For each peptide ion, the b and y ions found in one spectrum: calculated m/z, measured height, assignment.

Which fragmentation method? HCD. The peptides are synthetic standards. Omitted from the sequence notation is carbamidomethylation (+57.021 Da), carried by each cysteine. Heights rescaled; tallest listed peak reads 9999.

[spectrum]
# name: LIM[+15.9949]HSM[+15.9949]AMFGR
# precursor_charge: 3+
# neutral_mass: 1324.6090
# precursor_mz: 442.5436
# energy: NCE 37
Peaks
[175.119,9999] = y1
[227.175,2724] = b2
[232.140,2917] = y2
[379.209,9076] = y3
[476.710,1715] = y8++
[510.249,2318] = y4
[581.286,2737] = y5
[815.354,2165] = y7

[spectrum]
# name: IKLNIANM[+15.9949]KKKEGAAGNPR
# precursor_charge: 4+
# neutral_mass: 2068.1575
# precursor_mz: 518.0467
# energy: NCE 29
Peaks
[136.589,13] = y2++
[175.119,244] = y1
[193.611,32] = y3++
[222.122,27] = y4++
[242.186,1355] = b2
[257.640,117] = y5++
[272.172,400] = y2
[293.159,55] = y6++
[321.670,19] = y7++
[355.270,412] = b3
[385.891,54] = y11+++
[386.215,209] = y3
[433.604,35] = b11+++
[434.903,155] = y12+++
[443.236,1142] = y4
[450.238,459] = y9++
[457.760,41] = b8++
[469.313,171] = b4
[472.917,232] = y13+++
[476.618,79] = b12+++
[495.625,55] = b13+++
[496.596,721] = y14+++
[514.273,1981] = y5
[514.286,1981] = y10++
[519.304,175] = b14+++
[534.291,980] = y15+++
[542.984,212] = b15+++
[561.991,37] = b16+++
[572.305,2627] = y16+++
[578.333,427] = y11++
[582.397,160] = b5
[585.310,298] = y6
[585.855,45] = b10++
[600.005,79] = b17+++
[610.000,9999] = y17+++
[632.356,49] = b18+++
[642.332,761] = y7
[651.851,215] = y12++
[652.698,3078] = y18+++
[708.872,567] = y13++
[714.424,32] = b12++
[744.391,1025] = y14++
[767.477,62] = b7
[771.374,407] = y8
[800.933,479] = y15++
[842.482,34] = b16++
[857.954,300] = y16++
[899.469,142] = y9
[914.497,63] = y17++
[914.513,63] = b8
[1027.564,49] = y10

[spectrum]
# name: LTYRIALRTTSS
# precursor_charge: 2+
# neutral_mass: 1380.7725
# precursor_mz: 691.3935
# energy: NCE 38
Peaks
[106.050,1133] = y1
[193.082,3813] = y2
[215.139,4646] = b2
[294.130,556] = y3
[378.202,186] = b3
[395.177,274] = y4
[494.309,4218] = b8++
[502.796,845] = y9++
[544.832,623] = b9++
[551.278,2016] = y5
[584.328,1752] = y10++
[595.356,937] = b10++
[634.852,1121] = y11++
[638.872,4345] = b11++
[647.388,1830] = b5
[664.362,2544] = y6
[718.425,4045] = b6
[735.400,8783] = y7
[831.509,3745] = b7
[848.484,9999] = y8

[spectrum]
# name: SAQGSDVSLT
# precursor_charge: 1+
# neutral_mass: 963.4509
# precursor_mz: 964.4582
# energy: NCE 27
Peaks
[159.076,758] = b2
[233.150,286] = y2
[287.135,2495] = b3
[320.182,562] = y3
[344.156,2013] = b4
[419.250,180] = y4
[431.188,1849] = b5
[546.215,8197] = b6
[645.284,9999] = b7
[678.330,785] = y7
[732.316,4990] = b8
[806.389,2527] = y8
[845.400,3008] = b9

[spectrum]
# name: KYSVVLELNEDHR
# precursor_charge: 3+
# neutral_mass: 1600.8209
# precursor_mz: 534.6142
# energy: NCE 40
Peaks
[156.593,391] = y2++
[175.119,3076] = y1
[214.106,76] = y3++
[292.166,480] = b2
[312.178,9999] = y2
[335.649,330] = y5++
[379.198,260] = b3
[392.191,135] = y6++
[427.205,1011] = y3
[478.266,1050] = b4
[513.254,87] = y8++
[556.247,994] = y4
[577.334,1842] = b5
[670.290,3244] = y5
[690.419,972] = b6
[783.374,1954] = y6
[819.461,756] = b7
[912.417,1420] = y7
[1025.501,1031] = y8
[1124.569,417] = y9

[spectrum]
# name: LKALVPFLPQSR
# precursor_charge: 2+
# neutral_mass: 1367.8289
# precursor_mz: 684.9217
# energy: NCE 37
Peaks
[175.119,471] = y1
[242.186,950] = b2
[262.151,132] = y2
[313.223,1115] = b3
[422.737,93] = y7++
[426.307,402] = b4
[487.262,923] = y4
[525.376,368] = b5
[600.346,217] = y5
[747.415,263] = y6
[844.468,9999] = y7
[943.536,1586] = y8
[1056.620,953] = y9
[1127.657,1899] = y10

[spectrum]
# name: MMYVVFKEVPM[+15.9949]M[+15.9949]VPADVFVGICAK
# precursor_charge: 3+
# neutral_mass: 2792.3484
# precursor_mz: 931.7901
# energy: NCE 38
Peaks
[147.113,2240] = y1
[218.150,1338] = y2
[263.088,9999] = b2
[378.181,7836] = y3
[426.152,8944] = b3
[491.265,1933] = y4
[525.220,3369] = b4
[548.286,7973] = y5
[624.288,1849] = b5
[647.354,4287] = y6
[794.423,3955] = y7
[893.491,1206] = y8
[1008.518,1378] = y9
[1028.494,2539] = b8
[1127.563,1660] = b9
[1176.608,6225] = y11

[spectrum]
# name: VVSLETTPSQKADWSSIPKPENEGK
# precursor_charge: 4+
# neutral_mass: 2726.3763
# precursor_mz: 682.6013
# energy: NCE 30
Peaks
[147.113,1752] = y1
[199.144,8422] = b2
[204.134,1617] = y2
[286.176,1843] = b3
[300.159,437] = y8+++
[447.220,638] = y4
[449.735,3935] = y8++
[506.277,704] = y9++
[593.309,687] = y11++
[634.318,595] = y17+++
[666.669,3230] = y18+++
[673.315,6371] = y6
[686.349,600] = y12++
[700.352,2064] = y19+++
[734.034,2084] = y20+++
[743.862,658] = y13++
[777.048,3613] = y21+++
[779.381,799] = y14++
[801.410,996] = y7
[814.743,1266] = y22+++
[815.410,2531] = b15++
[843.428,1240] = y15++
[843.754,6596] = y23+++
[876.777,746] = y24+++
[898.463,9999] = y8
[999.500,6201] = y18++
[1050.024,992] = y19++
[1098.579,963] = y10
[1100.548,1948] = y20++
[1165.069,1141] = y21++

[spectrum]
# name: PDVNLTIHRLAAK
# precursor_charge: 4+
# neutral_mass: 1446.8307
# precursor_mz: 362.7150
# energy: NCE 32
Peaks
[147.113,3855] = y1
[213.087,9999] = b2
[218.150,1954] = y2
[232.482,442] = y6+++
[279.690,396] = y5++
[289.187,748] = y3
[312.155,5961] = b3
[348.219,9486] = y6++
[402.271,789] = y4
[404.761,3923] = y7++
[426.198,8354] = b4
[455.285,2068] = y8++
[511.827,418] = y9++
[539.282,1454] = b5
[558.372,2925] = y5
[568.849,546] = y10++
[640.330,134] = b6
[695.431,6996] = y6
[808.515,1060] = y7
[909.563,975] = y8

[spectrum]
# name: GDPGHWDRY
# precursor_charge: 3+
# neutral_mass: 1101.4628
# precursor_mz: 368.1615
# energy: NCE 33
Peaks
[173.056,2026] = b2
[182.081,2346] = y1
[338.182,4140] = y2
[388.677,4531] = y5++
[417.188,2462] = y6++
[453.209,3315] = y3
[465.714,1092] = y7++
[639.289,9999] = y4
[776.347,1276] = y5
[833.369,3054] = y6